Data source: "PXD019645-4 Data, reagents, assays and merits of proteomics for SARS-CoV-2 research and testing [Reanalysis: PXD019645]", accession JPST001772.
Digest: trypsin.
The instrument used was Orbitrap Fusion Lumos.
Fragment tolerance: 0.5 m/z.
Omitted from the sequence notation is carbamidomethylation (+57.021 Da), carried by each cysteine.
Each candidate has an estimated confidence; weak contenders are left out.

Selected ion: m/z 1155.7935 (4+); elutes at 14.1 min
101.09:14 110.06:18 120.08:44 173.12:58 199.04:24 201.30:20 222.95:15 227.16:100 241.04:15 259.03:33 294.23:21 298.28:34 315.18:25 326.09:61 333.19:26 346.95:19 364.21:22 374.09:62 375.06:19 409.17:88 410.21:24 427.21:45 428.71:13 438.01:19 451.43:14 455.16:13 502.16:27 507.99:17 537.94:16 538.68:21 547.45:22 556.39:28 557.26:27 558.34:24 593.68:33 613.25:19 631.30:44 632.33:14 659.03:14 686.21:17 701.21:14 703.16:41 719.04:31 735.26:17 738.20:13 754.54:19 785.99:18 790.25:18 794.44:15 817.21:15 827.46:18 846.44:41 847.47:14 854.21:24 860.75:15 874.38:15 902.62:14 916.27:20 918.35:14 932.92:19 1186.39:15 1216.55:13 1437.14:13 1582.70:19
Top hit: SLPEFQESVEEFPEVTVIEPLDEEARPSHIPAGDCSEHWK (90%)
Monoisotopic mass: 4619.1439 Da; Bonds covered: 12 of 39; Observed mass: 4619.145 Da
What each peak is:
  110.06 Imm-H
  120.08 Imm-F
  173.12 a2
  201.30 b2
  298.28 b3
  315.18 y2-H2O
  333.19 y2
  409.17 b4-H2O
  410.21 b4-H2O 13C
  427.21 b4
  556.39 b5-H2O
  593.68 y10++
  686.21 y5
  719.04 y12++
  846.44 y6
  847.47 y6 13C
  854.21 y22+++
  918.35 b8
  1186.39 y10
  1216.55 y21++
  1437.14 y25++